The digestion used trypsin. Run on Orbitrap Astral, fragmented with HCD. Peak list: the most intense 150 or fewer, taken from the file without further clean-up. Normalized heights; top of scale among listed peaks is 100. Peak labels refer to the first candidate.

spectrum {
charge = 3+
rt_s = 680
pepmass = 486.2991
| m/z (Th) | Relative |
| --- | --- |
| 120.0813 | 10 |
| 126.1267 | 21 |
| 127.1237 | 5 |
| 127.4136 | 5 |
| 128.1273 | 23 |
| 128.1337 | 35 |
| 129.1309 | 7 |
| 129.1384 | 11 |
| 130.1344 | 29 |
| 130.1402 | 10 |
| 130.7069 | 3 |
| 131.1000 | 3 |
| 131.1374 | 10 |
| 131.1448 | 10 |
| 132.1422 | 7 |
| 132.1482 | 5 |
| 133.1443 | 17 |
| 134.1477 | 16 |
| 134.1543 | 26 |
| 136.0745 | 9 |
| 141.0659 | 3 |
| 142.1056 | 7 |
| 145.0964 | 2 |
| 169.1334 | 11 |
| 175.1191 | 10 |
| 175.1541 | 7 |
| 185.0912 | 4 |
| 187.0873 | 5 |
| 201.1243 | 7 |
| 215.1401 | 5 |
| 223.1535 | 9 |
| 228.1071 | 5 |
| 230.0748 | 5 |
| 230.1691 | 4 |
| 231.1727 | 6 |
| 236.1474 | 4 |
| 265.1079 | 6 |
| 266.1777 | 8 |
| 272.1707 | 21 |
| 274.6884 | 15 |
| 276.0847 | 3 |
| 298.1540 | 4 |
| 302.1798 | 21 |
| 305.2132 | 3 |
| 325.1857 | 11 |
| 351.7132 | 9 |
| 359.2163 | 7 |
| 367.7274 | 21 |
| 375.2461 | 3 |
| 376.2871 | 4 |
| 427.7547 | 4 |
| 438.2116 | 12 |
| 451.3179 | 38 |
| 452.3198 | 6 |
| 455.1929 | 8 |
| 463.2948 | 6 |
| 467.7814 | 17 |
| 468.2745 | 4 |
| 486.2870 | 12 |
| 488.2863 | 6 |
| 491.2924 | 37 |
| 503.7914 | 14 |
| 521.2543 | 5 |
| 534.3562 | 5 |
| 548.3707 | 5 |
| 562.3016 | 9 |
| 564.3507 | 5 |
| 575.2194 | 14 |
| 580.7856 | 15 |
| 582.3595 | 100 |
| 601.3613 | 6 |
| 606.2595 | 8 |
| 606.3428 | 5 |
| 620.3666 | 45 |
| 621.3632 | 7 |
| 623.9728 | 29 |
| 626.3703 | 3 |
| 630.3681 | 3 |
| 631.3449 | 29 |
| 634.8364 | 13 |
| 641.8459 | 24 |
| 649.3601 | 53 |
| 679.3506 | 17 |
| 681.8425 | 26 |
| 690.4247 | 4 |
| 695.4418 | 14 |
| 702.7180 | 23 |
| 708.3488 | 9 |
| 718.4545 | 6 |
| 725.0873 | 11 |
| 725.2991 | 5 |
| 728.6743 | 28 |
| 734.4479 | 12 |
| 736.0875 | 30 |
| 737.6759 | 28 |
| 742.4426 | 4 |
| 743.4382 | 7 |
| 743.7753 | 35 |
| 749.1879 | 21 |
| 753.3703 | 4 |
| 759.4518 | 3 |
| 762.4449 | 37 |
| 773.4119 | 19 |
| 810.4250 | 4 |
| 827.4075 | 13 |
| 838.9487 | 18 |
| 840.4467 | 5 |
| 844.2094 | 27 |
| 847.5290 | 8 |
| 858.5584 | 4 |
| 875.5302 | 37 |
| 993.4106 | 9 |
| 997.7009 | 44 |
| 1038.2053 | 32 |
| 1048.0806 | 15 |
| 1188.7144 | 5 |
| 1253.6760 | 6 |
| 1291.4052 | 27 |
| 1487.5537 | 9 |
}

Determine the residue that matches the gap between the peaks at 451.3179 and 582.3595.
The observed gap, 131.0416, agrees with the residue mass of methionine (M), 131.0405.

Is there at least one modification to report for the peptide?
Yes, the peptide bears a TMTpro tag on the N-terminus and a TMTpro tag on K7.

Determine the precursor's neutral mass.
1455.875 Da, which is the difference m/z − 1.00728 multiplied by 3.

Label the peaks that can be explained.
451.3179 y_1, 582.3595 y_2, 695.4418 y_3, 491.2924 b_1, 649.3601 b_3, 762.4449 b_4, 875.5302 b_5, 564.3507 y_2-18, 631.3449 b_3-18, 463.2948 a_1, 734.4479 a_4, 847.5290 a_5, 305.2132 cleaved tag, 126.1267 reporter, 127.1237 reporter, 128.1273 reporter, 128.1337 reporter, 129.1309 reporter, 129.1384 reporter, 130.1344 reporter, 130.1402 reporter, 131.1374 reporter, 131.1448 reporter, 132.1422 reporter, 132.1482 reporter, 133.1443 reporter, 134.1477 reporter, 134.1543 reporter, 452.3198 y_1 isotope

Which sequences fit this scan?
1. (tmtpro)-WGTLLMK(tmtpro) (confidence 95%)

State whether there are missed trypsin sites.
Zero missed sites.

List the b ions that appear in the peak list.
b1, b3, b4 and b5.